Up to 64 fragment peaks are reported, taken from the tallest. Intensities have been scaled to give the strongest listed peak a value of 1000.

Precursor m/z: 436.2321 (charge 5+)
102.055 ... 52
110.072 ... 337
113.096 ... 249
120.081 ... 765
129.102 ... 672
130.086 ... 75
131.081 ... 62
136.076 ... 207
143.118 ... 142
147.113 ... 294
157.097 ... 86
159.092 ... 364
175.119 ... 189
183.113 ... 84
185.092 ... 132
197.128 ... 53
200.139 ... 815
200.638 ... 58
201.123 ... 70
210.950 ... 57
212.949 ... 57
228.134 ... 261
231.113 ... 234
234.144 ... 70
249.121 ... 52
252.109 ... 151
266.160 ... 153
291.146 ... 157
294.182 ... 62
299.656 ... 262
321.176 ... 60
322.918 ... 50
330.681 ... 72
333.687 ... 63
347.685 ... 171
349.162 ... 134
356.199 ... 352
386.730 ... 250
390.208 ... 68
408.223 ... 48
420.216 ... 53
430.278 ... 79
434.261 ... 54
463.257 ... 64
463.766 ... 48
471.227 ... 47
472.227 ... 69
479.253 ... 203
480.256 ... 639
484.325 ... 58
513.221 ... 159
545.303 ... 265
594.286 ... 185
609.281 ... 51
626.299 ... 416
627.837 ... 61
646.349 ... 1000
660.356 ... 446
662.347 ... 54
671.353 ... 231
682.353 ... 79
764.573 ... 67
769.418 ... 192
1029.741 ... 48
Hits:
#1 FNHNLLPSETVHKPELSSK (prob. 0.99)
Elemental formula: C97H153N27O30
Mass error: -1.6 ppm
Intensity explained: 38%
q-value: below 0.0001
Peak labels: immonium E = 102.055 | immonium H = 110.072 | immonium F = 120.081 | y1-H2O = 129.102 | y1-NH3 = 130.086 | y1 = 147.113 | y2 = 234.144 | y3 = 321.176 | y6 2+ = 330.681 | y4 = 434.261 | y8 2+ = 463.257 | y13 3+ = 480.256 | b4 = 513.221 | b5-NH3 = 609.281 | b5 = 626.299 | y11 2+ = 627.837 | y6 = 660.356 | y12-H2O 2+ = 662.347 | y12 2+ = 671.353

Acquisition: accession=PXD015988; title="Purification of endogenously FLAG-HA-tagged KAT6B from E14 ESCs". The sample originates from Mus musculus. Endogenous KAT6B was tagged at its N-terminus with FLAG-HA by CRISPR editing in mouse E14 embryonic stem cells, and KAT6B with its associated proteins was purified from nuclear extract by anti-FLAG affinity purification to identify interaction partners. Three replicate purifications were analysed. Nuclear extract, anti-FLAG bead pull-down, 3xFLAG peptide elution, SDS-PAGE, in-gel trypsin digestion, StageTip cleanup; nanoLC on 50 cm EASY-Spray column, Orbitrap Fusion Lumos DDA with HCD and ion trap MS2. Sample details: strain: E14 embryonic stem cells; material: nuclear extract; genotype: endogenous N-terminal FLAG-HA-tagged Kat6b; treatment: FLAG affinity purification, bait KAT6B; extract: anti-FLAG pull-down eluate, in-gel trypsin digest. Protease used: trypsin. Fragment spectra were generated by HCD and measured on Orbitrap Fusion Lumos.